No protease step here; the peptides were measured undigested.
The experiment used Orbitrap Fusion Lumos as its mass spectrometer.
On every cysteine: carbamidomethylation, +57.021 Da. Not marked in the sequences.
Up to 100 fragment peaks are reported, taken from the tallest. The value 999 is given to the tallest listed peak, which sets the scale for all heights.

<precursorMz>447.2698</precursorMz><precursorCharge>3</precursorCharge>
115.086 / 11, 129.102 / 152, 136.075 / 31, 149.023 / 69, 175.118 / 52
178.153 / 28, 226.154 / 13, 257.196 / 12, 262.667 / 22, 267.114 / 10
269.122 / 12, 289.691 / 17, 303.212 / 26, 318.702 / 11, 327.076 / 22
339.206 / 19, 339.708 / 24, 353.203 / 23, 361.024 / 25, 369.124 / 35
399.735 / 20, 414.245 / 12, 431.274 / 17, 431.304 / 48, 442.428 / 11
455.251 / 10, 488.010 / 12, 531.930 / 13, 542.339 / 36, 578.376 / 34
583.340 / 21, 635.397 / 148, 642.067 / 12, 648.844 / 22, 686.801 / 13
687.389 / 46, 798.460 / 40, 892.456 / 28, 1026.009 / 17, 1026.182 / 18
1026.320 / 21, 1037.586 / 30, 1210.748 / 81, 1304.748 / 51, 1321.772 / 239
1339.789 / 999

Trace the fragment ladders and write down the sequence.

Precursor: m/z 447.2698; charge: 3+; neutral mass: 1338.788 Da.

y ions: C-terminus first, starting mass water plus a proton (19.018):
y1 175.118: +156.100 = R
y2 303.212: +128.094 = K
y3 431.304: +128.092 = K
y4 578.376: +147.072 = F
y5 635.397: +57.021 = G
y6 798.460: +163.063 = Y
y(n) 1210.748: +412.288 = a stretch of undetermined residues
Interval from the last y ion to the full peptide (MH+): 129.05 = E

b-ion ladder, read starting at the N-terminus, from a single proton (1.007):
b(n) 414.245: +413.238 = a stretch of undetermined residues
b(n) 542.339: +128.094 = K
b(n) 1037.586: +495.247 = a stretch of undetermined residues
Subtract the last b ion from the whole peptide (MH+, less water): 284.20 = a mass that would fit K + R

Across the two ladders, b 414.245 to the complement of y 1210.748: 284.19 = a mass that would fit K + R

Combined: E[gap 284.19]KYGFKKR. These steps give only the mass of each gap.

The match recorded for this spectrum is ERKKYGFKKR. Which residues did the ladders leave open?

284.19 Da is RK, whose residues add up to 284.196.
Total: 1338.788 Da calculated, 1338.788 Da from the precursor.

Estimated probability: 0.99
Ion assignments: y1 (175.118), y2 (303.212), y3 (431.304), y4 (578.376), y4++ (289.691), y5 (635.397), y6 (798.460), y6++ (399.735), y9 (1210.748), b3 (414.245), b4 (542.339), b5++ (353.203), b7++ (455.251), b8 (1037.586), b9++ (583.340), b2-NH3 (269.122), b4-H2O++ (262.667), b5-H2O (687.389), b7-NH3 (892.456), prec (1339.789), Y immonium (136.075)